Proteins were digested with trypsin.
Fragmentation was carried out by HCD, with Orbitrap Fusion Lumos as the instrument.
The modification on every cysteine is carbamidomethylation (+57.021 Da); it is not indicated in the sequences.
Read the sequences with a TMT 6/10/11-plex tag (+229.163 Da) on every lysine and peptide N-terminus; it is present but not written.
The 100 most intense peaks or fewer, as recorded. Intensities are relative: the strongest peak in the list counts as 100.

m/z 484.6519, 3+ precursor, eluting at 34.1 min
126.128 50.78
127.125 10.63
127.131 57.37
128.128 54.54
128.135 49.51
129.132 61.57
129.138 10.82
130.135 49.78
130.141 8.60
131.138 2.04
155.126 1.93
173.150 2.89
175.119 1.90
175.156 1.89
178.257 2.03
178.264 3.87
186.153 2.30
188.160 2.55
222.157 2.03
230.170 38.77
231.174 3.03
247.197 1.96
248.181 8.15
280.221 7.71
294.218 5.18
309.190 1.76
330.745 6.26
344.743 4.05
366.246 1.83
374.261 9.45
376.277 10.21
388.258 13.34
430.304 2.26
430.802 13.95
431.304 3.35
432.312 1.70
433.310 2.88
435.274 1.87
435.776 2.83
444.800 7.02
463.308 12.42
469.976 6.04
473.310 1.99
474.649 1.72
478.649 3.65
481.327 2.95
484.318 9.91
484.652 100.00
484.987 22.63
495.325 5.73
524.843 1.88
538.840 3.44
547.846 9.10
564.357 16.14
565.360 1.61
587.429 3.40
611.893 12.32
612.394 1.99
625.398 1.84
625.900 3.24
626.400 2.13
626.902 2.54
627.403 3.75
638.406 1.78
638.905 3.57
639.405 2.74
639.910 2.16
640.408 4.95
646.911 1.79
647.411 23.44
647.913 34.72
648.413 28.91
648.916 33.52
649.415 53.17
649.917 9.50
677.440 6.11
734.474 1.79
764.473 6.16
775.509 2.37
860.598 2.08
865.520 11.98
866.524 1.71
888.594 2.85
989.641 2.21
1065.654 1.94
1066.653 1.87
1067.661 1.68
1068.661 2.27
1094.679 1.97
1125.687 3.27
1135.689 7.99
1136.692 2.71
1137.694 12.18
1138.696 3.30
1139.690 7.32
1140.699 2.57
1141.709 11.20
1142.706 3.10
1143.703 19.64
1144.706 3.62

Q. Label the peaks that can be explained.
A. {"376.277": "y1", "463.308": "y2", "564.357": "y3", "677.440": "y4", "764.473": "y5", "865.520": "y6", "587.429": "b1", "294.218": "b1++", "344.743": "b2++", "775.509": "b3", "388.258": "b3++", "888.594": "b4", "444.800": "b4++", "989.641": "b5", "495.325": "b5++", "538.840": "b6++", "860.598": "a4", "478.649": "parent-H2O+++", "484.652": "parent+++", "230.170": "intact tag", "126.128": "reporter", "127.125": "reporter", "127.131": "reporter", "128.128": "reporter", "128.135": "reporter", "129.132": "reporter", "129.138": "reporter", "130.135": "reporter", "130.141": "reporter", "131.138": "reporter", "231.174": "intact tag iso1", "484.987": "parent+++ iso1", "565.360": "y3 iso1", "866.524": "y6 iso1"}

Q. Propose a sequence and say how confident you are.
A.
  KTSLTSK, 0.99

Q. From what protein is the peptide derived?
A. Ubiquitin-associated protein 2-like isoform X29 (Ubap2l, A0A9J7JBD5), residues 522 to 528; it is shared, with other genes numbering 1.